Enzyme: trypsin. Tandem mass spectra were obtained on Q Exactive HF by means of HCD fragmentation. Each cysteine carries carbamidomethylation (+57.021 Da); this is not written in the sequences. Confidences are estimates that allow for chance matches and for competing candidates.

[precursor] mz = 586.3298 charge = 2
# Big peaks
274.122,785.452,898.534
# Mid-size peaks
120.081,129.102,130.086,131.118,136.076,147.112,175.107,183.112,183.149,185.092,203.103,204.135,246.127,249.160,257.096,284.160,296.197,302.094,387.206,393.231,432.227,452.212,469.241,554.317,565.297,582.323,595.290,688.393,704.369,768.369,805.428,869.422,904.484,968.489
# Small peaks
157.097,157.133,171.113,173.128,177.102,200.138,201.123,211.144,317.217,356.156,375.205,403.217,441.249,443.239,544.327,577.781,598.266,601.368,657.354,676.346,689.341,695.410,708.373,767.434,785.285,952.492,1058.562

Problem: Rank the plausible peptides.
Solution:
- LCLPSGNLIGK 99%

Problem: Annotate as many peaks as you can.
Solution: 129.102: y(1)-H2O; 130.086: y(1)-NH3; 147.112: y(1); 157.097: internal PS-CO; 171.113: internal IG; 183.149: internal LP-CO; 185.092: internal PS; 204.135: y(2); 211.144: internal LP; 246.127: a(2); 274.122: b(2); 317.217: y(3); 356.156: internal PSGN; 387.206: b(3); 393.231: y(8) 2+; 441.249: y(9)-NH3 2+; 469.241: internal PSGNL; 582.323: internal PSGNLI; 601.368: y(6); 688.393: y(7); 767.434: y(8)-H2O; 785.452: y(8); 898.534: y(9); 1058.562: y(10)

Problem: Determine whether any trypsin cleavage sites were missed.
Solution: None.

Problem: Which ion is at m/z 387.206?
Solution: Peak at m/z 387.206, assigned b(3): the first 3 residues (LCL), charge 1+.

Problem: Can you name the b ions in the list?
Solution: b2 and b3.

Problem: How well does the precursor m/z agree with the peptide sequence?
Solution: Computed m/z 586.3288, giving +1.7 ppm error.